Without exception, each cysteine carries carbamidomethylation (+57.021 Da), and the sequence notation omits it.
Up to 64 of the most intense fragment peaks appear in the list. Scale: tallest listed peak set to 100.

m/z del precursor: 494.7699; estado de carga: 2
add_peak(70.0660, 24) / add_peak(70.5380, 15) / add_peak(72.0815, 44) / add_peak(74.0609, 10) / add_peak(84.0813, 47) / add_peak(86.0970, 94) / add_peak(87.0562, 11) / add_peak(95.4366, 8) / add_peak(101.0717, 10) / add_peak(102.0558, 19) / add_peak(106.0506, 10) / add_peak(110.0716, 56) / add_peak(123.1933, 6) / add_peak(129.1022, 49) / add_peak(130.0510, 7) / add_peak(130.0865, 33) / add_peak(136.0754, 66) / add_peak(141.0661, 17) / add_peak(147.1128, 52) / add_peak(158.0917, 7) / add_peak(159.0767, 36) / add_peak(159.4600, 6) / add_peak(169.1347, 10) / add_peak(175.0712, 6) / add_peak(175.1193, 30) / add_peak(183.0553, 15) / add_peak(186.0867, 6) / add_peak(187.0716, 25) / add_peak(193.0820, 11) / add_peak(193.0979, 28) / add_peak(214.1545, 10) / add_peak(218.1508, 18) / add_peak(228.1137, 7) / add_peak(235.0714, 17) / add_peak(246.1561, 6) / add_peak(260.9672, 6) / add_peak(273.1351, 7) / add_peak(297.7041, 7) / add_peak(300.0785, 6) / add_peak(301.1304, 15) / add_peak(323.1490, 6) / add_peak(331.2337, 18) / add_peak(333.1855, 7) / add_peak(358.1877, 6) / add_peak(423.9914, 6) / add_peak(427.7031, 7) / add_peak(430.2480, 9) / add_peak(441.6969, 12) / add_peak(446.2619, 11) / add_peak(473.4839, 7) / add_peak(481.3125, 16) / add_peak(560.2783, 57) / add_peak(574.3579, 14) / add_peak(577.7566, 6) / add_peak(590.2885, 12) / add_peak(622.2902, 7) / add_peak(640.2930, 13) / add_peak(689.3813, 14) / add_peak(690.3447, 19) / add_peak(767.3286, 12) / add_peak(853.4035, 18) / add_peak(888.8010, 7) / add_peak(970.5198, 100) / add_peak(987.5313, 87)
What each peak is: {"147.1128": "y1", "218.1508": "y2", "331.2337": "y3", "446.2619": "y4", "574.3579": "y5", "689.3813": "y6", "430.2480": "y8++", "187.0716": "b2", "129.1022": "y1-H2O", "130.0865": "y1-NH3", "640.2930": "b6-H2O", "102.0558": "a1", "159.0767": "a2", "84.0813": "Imm-K-NH3", "86.0970": "Imm-L/I"}
Best candidate: EGIDKDLAK
Estimated confidence: 99%
Modifications: none
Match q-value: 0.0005
From protein: Cyclic di-GMP-binding protein PA4395 (PA4395, Q9HW11)
Protein positions: 96-104

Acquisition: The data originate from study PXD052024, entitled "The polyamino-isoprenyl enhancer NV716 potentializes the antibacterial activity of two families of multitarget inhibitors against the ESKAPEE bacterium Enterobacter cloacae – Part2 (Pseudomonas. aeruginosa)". The biological source of the sample is Pseudomonas aeruginosa BWHPSA046. Conditions of this sample: strain: PAO1; material: total cell lysate; extract: streptavidin enrichment of desthiobiotin-clicked proteins. Digestion was done with trypsin. Instrument | Q Exactive Plus. Fragments with a clear isotope pattern were recalculated as singly charged ions.